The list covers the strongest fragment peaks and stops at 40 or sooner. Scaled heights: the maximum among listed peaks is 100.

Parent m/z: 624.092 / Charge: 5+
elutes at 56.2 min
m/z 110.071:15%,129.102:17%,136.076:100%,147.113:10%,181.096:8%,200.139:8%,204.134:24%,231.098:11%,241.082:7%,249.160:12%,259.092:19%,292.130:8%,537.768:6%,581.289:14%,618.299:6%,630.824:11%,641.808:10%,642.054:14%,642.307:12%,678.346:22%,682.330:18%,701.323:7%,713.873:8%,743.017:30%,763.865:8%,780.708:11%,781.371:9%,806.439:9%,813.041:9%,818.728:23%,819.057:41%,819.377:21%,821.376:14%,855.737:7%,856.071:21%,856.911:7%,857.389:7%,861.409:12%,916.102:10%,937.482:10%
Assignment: EELYQNLTREQADYCVSHMKPYVDGK, 0.99
Modified residues: none | Theoretical neutral mass: 3115.4379 Da | Matched intensity: 72% | Bonds covered: 16 of 25 | Stretches of unproven order: L3-Y4, T8-A12, V16-S17, Y22-D24
Assignments: 110.071 -> immonium H | 129.102 -> y1-H2O | 136.076 -> immonium Y | 147.113 -> y1 | 204.134 -> y2 | 231.098 -> a2 | 241.082 -> b2-H2O | 259.092 -> b2 | 292.130 -> YQ internal | 537.768 -> y9++ | 581.289 -> y5 | 630.824 -> y11++ | 678.346 -> y6 | 682.330 -> y12++ | 743.017 -> y19+++ | 763.865 -> y13++ | 780.708 -> y20+++ | 806.439 -> y7 | 818.728 -> y21+++ | 819.057 -> y21+++ 13C | 821.376 -> y14++ | 861.409 -> y22+++ | 937.482 -> y8

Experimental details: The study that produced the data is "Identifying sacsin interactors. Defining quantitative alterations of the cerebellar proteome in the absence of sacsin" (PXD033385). The study covers Homo sapiens and Mus musculus. Sample conditions: strain: C57BL/6; material: cerebellum; genotype: wild type; extract: whole tissue lysate (8 M urea); method: Orbitrap Exploris 480. The protease used was trypsin. Fragmentation method: HCD.